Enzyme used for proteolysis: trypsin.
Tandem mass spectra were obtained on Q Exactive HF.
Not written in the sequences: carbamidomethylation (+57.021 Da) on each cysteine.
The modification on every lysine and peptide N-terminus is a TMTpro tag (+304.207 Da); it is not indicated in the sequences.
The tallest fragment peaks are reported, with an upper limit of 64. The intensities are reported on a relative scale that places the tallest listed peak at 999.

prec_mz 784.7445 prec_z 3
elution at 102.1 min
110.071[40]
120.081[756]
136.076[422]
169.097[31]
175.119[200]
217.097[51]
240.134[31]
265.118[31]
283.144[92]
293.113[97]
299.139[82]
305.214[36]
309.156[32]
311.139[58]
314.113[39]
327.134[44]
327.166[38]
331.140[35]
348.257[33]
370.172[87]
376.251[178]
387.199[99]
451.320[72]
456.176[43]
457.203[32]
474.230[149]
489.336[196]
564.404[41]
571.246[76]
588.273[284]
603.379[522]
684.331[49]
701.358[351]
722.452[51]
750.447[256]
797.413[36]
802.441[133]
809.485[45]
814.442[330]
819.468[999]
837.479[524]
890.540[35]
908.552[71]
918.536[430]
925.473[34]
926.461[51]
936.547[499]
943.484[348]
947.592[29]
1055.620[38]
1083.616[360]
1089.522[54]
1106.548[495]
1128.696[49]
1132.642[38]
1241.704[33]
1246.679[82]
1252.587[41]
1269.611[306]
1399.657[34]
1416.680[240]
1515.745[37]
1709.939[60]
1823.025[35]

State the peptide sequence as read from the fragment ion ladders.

A neutral mass of 2351.212 Da follows from the precursor at m/z 784.7445 with charge 3+.

y series | from C-terminus | start H2O + H+ (19.018):
y1 175.119: +156.101 = R
y3 387.199: +212.080 = a gap that fits D + P (order open)
y4 474.230: +87.031 = S
y5 588.273: +114.043 = N
y6 701.358: +113.085 = L/I
y7 814.442: +113.084 = L/I
y8 943.484: +129.042 = E
y9 1106.548: +163.064 = Y
y10 1269.611: +163.063 = Y
y11 1416.680: +147.069 = F
y12 1515.745: +99.065 = V
Beyond the last y ion, up to the whole peptide (MH+): 836.47 = a gap that this step does not resolve

Series: b; read from: N-terminus; start: a proton (1.007):
b1 376.251: +375.244 = A with the terminal +304.21
b2 489.336: +113.085 = L/I
b3 603.379: +114.043 = N
b4 750.447: +147.068 = F
b5 837.479: +87.032 = S
b6 936.547: +99.068 = V
b7 1083.616: +147.069 = F
b8 1246.679: +163.063 = Y

That gives ALNFSVFYYELLNS{212.080}R; these steps do not settle the rest. Mass does not tell L from I, so L stands for either.

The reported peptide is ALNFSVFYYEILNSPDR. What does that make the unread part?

212.080 = PD (calculated 212.080)
Total: 2351.212 Da calculated, 2351.212 Da from the precursor.

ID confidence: very high
Fragment ions: 120.08 is immonium F; 136.08 is immonium Y; 175.12 is y(1); 265.12 is int YE-CO; 283.14 is int FY-CO; 293.11 is int YE; 299.14 is int YY-CO; 305.21 is intact tag; 311.14 is int FY; 327.13 is int YY; 348.26 is a(1); 370.17 is y(3)-NH3; 376.25 is b(1); 387.20 is y(3); 456.18 is int YYE; 457.20 is y(4)-NH3; 474.23 is y(4); 489.34 is b(2); 571.25 is y(5)-NH3; 588.27 is y(5); 603.38 is b(3); 684.33 is y(6)-NH3; 701.36 is y(6); 722.45 is a(4); 750.45 is b(4); 797.41 is y(7)-NH3; 809.49 is a(5); 814.44 is y(7); 819.47 is b(5)-H2O; 837.48 is b(5); 908.55 is a(6); 918.54 is b(6)-H2O; 925.47 is y(8)-H2O; 926.46 is y(8)-NH3; 936.55 is b(6); 943.48 is y(8); 1055.62 is a(7); 1083.62 is b(7); 1089.52 is y(9)-NH3; 1106.55 is y(9); 1246.68 is b(8); 1252.59 is y(10)-NH3; 1269.61 is y(10); 1399.66 is y(11)-NH3; 1416.68 is y(11); 1515.75 is y(12)